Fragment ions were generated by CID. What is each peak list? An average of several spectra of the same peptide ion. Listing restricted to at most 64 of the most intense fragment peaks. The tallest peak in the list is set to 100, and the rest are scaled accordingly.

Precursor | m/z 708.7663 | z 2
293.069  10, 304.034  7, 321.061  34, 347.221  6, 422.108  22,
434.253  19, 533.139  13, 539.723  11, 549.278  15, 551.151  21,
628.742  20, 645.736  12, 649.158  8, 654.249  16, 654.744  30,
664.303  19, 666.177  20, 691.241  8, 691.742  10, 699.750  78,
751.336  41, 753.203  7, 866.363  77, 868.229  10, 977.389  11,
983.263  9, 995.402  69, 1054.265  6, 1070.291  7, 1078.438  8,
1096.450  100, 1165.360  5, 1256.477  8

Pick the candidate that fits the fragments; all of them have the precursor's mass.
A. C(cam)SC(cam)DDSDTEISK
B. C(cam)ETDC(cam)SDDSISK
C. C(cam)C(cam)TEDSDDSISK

C(cam)C(cam)TEDSDDSISK, option C. The b and y ion matches total 4 for A, 12 for B and 18 for C.

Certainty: 99%
Matched peaks:
293.069 → a2
321.061 → b2
347.221 → y3
422.108 → b3
434.253 → y4
533.139 → b4-H2O
539.723 → y10-H2O²⁺
549.278 → y5
551.151 → b4
628.742 → y11²⁺
664.303 → y6
666.177 → b5
699.750 → precursor-H2O²⁺
751.336 → y7
753.203 → b6
866.363 → y8
868.229 → b7
977.389 → y9-H2O
983.263 → b8
995.402 → y9
1070.291 → b9
1078.438 → y10-H2O
1096.450 → y10
1165.360 → b10-H2O
1256.477 → y11